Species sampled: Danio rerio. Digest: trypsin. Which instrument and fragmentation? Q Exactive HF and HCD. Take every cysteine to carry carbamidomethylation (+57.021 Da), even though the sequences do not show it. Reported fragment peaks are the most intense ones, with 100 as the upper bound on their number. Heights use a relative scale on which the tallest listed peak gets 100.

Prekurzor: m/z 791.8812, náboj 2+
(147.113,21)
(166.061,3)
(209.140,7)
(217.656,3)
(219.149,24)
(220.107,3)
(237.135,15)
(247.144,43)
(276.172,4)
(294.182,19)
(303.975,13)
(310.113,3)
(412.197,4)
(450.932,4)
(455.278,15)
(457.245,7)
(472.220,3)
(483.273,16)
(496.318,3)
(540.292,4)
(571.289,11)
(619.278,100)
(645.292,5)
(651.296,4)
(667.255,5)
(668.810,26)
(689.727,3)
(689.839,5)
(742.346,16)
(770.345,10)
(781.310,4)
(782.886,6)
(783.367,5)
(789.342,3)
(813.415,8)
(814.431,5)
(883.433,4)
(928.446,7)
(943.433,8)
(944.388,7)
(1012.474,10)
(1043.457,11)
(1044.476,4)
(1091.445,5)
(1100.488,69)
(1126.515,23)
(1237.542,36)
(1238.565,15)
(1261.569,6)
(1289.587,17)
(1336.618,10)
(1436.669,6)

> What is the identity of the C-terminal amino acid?
Lysine [K].

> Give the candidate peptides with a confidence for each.
VFVHGDDLENYFK
Conf.: 0.99

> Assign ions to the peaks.
y1	147.113
int. VH-CO	209.140
a2	219.149
int. VH	237.135
b2	247.144
y2-H2O	276.172
y2	294.182
int. HGD	310.113
a4	455.278
y3	457.245
b4	483.273
b5	540.292
y4	571.289
y10(2+)	619.278
b11(2+)	645.292
y11(2+)	668.810
y12(2+)	742.346
b7	770.345
precursor-NH3(2+)	783.367
y6	813.415
b8	883.433
y7	928.446
b9	1012.474
y8	1043.457
y9	1100.488
b10	1126.515
y10	1237.542
b11	1289.587
y11	1336.618

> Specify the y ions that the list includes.
y1, y2, y3, y4, y6, y7, y8, y9, y10, y11 and y12.

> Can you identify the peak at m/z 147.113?
Ion: y1. m/z: 147.113. Corresponds to the last residue (K), charge 1+.

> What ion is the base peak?
m/z 619.278 is y10(2+): the last 10 residues (HGDDLENYFK), charge 2+.

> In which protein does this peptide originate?
Cellular retinaldehyde-binding protein b (rlbp1b, Q6P027), residues 266 to 278.